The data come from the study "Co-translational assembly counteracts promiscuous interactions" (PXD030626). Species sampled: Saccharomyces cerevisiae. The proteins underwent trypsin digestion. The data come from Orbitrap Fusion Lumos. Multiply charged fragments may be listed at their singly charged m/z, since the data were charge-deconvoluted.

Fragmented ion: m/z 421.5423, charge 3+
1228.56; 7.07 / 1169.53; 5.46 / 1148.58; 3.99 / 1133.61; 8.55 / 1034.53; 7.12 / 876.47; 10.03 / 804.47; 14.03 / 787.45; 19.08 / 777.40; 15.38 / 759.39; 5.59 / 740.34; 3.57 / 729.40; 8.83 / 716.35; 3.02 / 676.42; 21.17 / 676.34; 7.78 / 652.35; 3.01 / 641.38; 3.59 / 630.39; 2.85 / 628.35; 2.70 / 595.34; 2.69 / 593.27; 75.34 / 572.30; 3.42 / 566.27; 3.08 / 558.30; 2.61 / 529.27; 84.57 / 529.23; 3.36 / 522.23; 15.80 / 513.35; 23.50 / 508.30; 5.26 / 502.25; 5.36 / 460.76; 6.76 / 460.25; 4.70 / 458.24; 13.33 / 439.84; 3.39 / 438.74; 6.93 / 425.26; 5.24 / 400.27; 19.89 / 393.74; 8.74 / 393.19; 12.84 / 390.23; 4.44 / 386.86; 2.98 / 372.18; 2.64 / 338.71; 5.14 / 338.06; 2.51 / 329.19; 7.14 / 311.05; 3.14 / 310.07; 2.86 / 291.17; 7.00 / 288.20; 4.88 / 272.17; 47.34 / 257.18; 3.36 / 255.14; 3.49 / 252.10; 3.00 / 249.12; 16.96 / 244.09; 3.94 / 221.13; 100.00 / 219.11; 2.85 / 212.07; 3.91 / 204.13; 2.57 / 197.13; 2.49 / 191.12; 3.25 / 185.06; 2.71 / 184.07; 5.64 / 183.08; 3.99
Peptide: NNDDQYLKPR - 99%
Modifications: none
Formula: C53H83N17O19
Theoretical neutral mass: 1261.6051 Da
Share of listed intensity explained: 25%
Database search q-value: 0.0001
Species: Saccharomyces cerevisiae
Neutral mass: 1261.605 Da
Explained peaks: 212.07 (b2-NH3); 255.14 (y2-NH3); 257.18 (y4^2); 272.17 (y2); 338.71 (y5^2); 400.27 (y3); 460.25 (y7^2); 513.35 (y4); 566.27 (y9-NH3^2); 676.42 (y5); 787.45 (y6-NH3); 804.47 (y6); 1034.53 (y8); 1148.58 (y9)